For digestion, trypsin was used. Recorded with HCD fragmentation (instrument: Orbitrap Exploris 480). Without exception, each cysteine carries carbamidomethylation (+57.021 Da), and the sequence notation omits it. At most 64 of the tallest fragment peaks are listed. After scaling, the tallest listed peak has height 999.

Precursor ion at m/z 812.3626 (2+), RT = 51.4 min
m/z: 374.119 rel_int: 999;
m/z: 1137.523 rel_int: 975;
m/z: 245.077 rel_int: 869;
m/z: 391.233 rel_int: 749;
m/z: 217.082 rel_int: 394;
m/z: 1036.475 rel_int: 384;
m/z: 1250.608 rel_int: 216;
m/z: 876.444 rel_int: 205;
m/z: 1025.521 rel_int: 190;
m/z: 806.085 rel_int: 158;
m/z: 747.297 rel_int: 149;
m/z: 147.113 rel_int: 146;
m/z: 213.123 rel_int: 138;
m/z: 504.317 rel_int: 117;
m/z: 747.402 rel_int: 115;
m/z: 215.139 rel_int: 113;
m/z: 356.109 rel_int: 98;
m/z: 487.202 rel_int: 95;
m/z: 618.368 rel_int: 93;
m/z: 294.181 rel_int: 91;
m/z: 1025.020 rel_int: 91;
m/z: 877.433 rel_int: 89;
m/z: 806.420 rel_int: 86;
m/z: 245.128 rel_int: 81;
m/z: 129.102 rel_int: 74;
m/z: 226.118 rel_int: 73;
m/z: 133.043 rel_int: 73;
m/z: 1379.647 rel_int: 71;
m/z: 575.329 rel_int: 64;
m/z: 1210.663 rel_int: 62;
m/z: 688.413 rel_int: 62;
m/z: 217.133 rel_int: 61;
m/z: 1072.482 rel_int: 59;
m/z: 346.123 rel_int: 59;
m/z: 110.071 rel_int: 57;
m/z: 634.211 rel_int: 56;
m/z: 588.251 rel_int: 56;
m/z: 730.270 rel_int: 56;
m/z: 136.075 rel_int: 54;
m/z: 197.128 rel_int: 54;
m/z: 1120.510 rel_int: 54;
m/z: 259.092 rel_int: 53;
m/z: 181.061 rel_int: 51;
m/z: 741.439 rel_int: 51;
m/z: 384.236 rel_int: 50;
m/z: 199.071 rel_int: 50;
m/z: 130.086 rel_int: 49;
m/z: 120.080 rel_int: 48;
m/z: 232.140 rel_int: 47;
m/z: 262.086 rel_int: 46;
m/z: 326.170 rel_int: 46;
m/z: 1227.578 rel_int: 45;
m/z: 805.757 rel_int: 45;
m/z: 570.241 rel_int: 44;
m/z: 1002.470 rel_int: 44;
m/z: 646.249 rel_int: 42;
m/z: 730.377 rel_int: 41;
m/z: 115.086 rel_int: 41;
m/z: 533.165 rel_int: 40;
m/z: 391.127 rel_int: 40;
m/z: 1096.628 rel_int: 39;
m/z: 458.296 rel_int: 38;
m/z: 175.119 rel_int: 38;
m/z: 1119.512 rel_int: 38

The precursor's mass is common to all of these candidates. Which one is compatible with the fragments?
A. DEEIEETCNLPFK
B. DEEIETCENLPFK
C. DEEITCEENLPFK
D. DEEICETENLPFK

It is C, DEEITCEENLPFK.

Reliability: 99%
Peak assignments: {"120.080": "F immonium", "129.102": "y(1)-H2O", "130.086": "y(1)-NH3", "133.043": "C(cam) immonium", "147.113": "y(1)", "197.128": "internal-IT-H2O", "215.139": "internal-IT", "217.082": "a(2)", "217.133": "internal-PF-CO", "245.077": "b(2)", "245.128": "internal-PF", "259.092": "internal-EE", "262.086": "internal-TC", "294.181": "y(2)", "346.123": "a(3)", "356.109": "b(3)-H2O", "374.119": "b(3)", "391.127": "internal-TCE", "391.233": "y(3)", "487.202": "b(4)", "504.317": "y(4)", "533.165": "internal-CEEN", "570.241": "b(5)-H2O", "588.251": "b(5)", "730.270": "b(6)-H2O", "730.377": "y(6)-NH3", "747.402": "y(6)", "876.444": "y(7)", "1036.475": "y(8)", "1119.512": "y(9)-H2O", "1137.523": "y(9)", "1250.608": "y(10)", "1379.647": "y(11)"}